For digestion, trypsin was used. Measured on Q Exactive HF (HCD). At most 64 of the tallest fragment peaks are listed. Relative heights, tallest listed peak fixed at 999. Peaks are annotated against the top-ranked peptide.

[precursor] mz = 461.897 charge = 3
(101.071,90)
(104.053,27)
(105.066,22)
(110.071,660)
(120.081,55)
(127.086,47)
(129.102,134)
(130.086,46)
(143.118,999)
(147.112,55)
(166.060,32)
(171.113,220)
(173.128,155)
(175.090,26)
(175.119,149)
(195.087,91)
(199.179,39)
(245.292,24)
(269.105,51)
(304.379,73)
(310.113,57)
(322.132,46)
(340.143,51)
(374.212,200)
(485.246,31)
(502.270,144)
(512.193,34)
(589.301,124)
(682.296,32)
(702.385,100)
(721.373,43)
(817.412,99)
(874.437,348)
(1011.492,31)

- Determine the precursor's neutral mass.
  Neutral mass: 1382.669 Da; formula: (m/z − 1.00728) × 3.

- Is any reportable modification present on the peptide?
  Yes. Modification(s): deamidation on N7.

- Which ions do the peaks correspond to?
  - 175.119: y1
- 374.212: y3
- 502.270: y4
- 589.301: y5
- 702.385: y6
- 817.412: y7
- 874.437: y8
- 1011.492: y9
- 171.113: b2
- 682.296: b7
- 485.246: y4-NH3
- 143.118: a2
- 195.087: int. HG
- 269.105: int. MH
- 310.113: int. HGN(+0.98)
- 340.143: int. AMH
- 101.071: immonium Q
- 104.053: immonium M
- 110.071: immonium H

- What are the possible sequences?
  AVAMHGN(+0.98)LSQAQR
Probability: 0.99

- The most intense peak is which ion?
  m/z 143.118 is identified as a2, representing the first 2 residues (AV), charge 1+, minus CO.

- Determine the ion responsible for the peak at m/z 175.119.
  m/z 175.119 corresponds to y1, i.e. the last residue (R), charge 1+.